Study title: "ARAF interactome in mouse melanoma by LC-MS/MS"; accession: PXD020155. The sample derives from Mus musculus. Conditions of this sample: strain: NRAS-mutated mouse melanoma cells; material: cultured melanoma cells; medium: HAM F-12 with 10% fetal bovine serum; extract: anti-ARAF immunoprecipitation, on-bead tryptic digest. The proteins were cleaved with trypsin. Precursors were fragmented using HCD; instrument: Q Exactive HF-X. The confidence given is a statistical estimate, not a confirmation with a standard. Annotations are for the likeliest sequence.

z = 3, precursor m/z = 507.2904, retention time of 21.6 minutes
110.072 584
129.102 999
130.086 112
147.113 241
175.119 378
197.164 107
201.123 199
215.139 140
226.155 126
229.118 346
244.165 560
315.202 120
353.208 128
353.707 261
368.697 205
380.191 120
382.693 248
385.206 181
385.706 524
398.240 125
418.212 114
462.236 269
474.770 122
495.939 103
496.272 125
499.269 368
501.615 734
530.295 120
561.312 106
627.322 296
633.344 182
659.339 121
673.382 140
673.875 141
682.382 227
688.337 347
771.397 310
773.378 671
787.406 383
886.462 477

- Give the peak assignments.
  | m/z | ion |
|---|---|
| 110.072 | imm H |
| 175.119 | y1 |
| 382.693 | b6++ |
| 418.212 | b7++ |
| 501.615 | precursor-NH3+++ |
| 561.312 | y9++ |
| 627.322 | b5 |
| 673.382 | b11++ |
| 673.875 | y11-NH3++ |
| 682.382 | y11++ |

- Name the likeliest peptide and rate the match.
  RLENNHAQLLRR 0.99
Likely interfering peptide: KLNESQAPK, charge 2, m/z 507.78; its peaks: y1 147.113, y2 244.165, y3 315.202, y5 530.295, y6 659.339, b7 771.397, y7 773.378, y8 886.462